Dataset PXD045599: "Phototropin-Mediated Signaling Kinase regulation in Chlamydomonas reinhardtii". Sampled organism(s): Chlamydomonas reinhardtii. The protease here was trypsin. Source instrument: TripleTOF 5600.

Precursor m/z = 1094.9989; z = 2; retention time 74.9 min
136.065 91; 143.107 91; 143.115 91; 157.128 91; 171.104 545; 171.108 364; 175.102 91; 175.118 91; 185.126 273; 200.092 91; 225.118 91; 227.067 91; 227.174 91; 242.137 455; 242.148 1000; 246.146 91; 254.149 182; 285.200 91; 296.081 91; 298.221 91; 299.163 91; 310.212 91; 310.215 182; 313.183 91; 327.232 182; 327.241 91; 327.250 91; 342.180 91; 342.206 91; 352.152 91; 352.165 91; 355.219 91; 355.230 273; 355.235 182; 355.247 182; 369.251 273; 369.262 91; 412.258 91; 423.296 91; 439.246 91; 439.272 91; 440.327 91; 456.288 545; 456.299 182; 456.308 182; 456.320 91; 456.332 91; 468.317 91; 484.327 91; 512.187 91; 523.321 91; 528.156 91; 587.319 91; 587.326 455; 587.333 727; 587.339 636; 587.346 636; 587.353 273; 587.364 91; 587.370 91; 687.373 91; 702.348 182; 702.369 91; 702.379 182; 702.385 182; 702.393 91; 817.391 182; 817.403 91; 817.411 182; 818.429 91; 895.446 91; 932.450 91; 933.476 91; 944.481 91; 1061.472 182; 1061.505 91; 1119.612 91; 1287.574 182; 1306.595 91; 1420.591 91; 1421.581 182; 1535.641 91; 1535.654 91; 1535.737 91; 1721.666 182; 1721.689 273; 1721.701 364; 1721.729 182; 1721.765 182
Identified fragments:
m/z 175.12: y1 +R
m/z 456.29: y4 +PLA
m/z 587.33: y5 +M
m/z 702.37: y6 +D
m/z 817.39: y7 +D
m/z 1061.47: y9 +ED
m/z 1721.67: y15
m/z 242.15: b3 +AVA
m/z 355.24: b4 +L
m/z 468.32: b5 +L
m/z 439.27: y4-NH3
m/z 143.12: a2
m/z 327.24: a4
m/z 440.33: a5
Top candidate: AVALLGEDDEDEDDDMPLAR
Estimated probability: 90%
Intensity explained: 24%; Precursor neutral mass: 2187.983 Da